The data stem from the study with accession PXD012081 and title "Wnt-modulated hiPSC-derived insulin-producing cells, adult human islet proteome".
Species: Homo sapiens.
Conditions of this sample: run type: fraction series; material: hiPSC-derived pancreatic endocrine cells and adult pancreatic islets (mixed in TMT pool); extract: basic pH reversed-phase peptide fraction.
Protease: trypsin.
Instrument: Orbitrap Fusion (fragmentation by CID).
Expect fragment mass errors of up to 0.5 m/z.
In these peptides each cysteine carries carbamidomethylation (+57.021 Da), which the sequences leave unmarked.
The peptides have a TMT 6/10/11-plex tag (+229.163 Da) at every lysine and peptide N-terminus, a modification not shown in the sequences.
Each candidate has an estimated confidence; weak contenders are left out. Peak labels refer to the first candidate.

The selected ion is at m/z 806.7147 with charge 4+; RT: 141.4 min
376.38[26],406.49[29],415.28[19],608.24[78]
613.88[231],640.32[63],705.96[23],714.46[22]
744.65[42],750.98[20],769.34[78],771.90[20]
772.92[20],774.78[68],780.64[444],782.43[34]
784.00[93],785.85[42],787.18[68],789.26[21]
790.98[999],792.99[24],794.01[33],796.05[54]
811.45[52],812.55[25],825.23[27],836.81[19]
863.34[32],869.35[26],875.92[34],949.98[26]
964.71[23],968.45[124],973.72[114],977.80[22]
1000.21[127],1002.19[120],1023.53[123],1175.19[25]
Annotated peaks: 376.38: y1 +K | 714.46: y4 +PQL | 811.45: y5 +P | 406.49: y5++ | 613.88: y7++ +GK | 744.65: y9++ +FD | 794.01: y10++ +V | 973.72: y13++ +PVY | 1000.21: b13++ | 812.55: y5 13C
Possible peptides:
- M[Oxidation]MENGIKPVYVFDGKPPQLK (weak)
- MM[Oxidation]ENGIKPVYVFDGKPPQLK (weak)
The doubt is over which residue is modified.
From protein: Flap endonuclease 1 (FEN1, P39748); Protein positions: 74-93